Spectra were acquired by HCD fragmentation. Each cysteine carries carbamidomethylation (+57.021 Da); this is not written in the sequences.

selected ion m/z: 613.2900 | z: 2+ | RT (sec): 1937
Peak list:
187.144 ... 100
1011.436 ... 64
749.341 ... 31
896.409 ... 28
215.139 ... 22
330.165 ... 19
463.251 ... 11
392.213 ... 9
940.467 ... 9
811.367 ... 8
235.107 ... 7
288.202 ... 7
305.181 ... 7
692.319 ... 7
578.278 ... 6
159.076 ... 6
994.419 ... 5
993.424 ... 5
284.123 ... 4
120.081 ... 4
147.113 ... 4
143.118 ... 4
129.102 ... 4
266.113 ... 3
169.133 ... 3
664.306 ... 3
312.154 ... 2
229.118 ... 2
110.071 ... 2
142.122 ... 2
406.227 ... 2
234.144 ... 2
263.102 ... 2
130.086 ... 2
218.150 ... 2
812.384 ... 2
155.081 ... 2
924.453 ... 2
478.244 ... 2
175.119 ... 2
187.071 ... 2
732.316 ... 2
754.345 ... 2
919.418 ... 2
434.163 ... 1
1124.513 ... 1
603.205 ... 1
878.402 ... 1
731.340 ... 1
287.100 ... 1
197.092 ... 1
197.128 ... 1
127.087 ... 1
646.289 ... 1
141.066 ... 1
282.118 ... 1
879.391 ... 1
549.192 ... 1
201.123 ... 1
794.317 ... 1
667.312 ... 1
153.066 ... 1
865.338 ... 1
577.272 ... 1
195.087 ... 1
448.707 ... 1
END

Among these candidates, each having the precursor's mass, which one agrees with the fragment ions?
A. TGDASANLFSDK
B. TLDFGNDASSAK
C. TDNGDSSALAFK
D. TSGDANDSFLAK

B: TLDFGNDASSAK. Matched b and y ions per candidate: 3 for A, 14 for B, 2 for C and 3 for D.

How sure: 99%
Interpreted peaks: imm F (120.08), y1-H2O (129.10), y1-NH3 (130.09), int. AS-H2O (141.07), y1 (147.11), int. AS (159.08), int. DA (187.07), a2 (187.14), b2-H2O (197.13), y2-NH3 (201.12), b2 (215.14), y2 (218.15), int. LD (229.12), int. DF-CO (235.11), int. DF (263.10), int. GND (287.10), y3 (305.18), b3-H2O (312.15), b3 (330.17), y4 (392.21), int. DFGN (434.16), y9++ (448.71), y5 (463.25), y6 (578.28), y7 (692.32), y8-NH3 (732.32), y8 (749.34), y9-H2O (878.40), y9-NH3 (879.39), y9 (896.41), y10-H2O (993.42), y10-H2O M+1 (994.42), y10 (1011.44), y11 (1124.51)